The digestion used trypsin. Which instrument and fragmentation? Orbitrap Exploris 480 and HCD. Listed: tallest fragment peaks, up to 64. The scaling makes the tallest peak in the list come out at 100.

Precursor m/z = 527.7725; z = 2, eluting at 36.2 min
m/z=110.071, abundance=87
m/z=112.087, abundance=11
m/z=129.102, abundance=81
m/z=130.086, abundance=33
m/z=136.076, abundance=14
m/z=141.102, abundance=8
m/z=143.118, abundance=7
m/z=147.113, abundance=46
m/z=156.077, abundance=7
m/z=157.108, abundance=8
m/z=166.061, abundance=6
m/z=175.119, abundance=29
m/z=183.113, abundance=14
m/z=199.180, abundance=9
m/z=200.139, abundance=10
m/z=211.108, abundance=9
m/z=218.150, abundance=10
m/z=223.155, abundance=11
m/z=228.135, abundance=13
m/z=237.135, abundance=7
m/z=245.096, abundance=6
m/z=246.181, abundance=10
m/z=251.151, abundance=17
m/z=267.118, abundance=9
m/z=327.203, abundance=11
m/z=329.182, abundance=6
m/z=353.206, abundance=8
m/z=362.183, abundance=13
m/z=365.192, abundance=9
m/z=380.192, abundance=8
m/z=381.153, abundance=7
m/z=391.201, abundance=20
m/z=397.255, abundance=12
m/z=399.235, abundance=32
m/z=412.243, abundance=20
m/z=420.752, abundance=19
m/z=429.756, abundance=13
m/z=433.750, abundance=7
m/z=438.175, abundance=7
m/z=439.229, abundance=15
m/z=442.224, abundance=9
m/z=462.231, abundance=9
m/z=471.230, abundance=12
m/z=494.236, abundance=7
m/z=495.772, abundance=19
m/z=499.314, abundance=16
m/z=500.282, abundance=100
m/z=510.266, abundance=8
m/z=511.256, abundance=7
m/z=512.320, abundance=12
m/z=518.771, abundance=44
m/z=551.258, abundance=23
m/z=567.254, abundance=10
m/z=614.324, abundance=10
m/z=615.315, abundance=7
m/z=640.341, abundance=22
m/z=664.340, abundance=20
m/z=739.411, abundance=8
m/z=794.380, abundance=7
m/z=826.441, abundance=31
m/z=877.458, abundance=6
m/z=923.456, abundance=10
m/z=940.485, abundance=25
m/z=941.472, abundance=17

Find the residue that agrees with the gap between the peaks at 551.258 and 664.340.
The difference is 113.082, which corresponds to leucine or isoleucine (L/I), residue mass 113.084.

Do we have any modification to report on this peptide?
Yes, list oxidation on M8.

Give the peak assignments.
110.071 = immonium H; 129.102 = y_1-H2O; 130.086 = y_1-NH3; 143.118 = a_2; 147.113 = y_1; 327.203 = y_3-CH4SO; 381.153 = int(DHQ); 391.201 = y_3; 438.175 = int(GDHQ); 439.229 = y_8-CH4SO^2+; 471.230 = y_8^2+; 494.236 = int(DHQL); 495.772 = precursor-CH4SO^2+; 518.771 = precursor-H2O^2+; 551.258 = b_5; 615.315 = y_5-NH3; 664.340 = b_6; 877.458 = y_8-CH4SO

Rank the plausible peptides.
IGDHQLPM(+15.99)K
Probability: 95%